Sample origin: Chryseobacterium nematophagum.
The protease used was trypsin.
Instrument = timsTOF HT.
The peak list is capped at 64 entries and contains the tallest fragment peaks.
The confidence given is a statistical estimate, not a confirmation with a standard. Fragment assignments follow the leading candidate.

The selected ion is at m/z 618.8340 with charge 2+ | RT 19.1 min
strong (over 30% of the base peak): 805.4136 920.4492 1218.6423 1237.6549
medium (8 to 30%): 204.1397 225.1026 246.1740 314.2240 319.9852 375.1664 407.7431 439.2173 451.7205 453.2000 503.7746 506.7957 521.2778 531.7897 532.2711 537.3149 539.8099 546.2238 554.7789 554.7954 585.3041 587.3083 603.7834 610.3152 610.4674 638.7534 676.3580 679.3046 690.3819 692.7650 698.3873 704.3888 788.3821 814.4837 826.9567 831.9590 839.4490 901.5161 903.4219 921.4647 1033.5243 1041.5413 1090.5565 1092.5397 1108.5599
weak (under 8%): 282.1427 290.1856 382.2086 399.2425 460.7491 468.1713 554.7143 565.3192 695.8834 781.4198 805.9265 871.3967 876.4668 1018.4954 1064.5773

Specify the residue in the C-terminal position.
It is lysine (K).

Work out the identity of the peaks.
{"399.24": "b3", "690.38": "b5", "805.41": "b6", "920.45": "b7", "1033.52": "b8", "1090.56": "b9", "382.21": "b3-NH3", "788.38": "b6-NH3", "903.42": "b7-NH3", "451.72": "b7-H2O^2", "610.32": "precursor-NH3^2"}

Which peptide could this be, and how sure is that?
{"LREYKDDLGK": 0.95}

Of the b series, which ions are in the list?
b3, b5, b6, b7, b8 and b9.

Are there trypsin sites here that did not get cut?
Missed cleavages: 2; C-terminal to R2 and K5.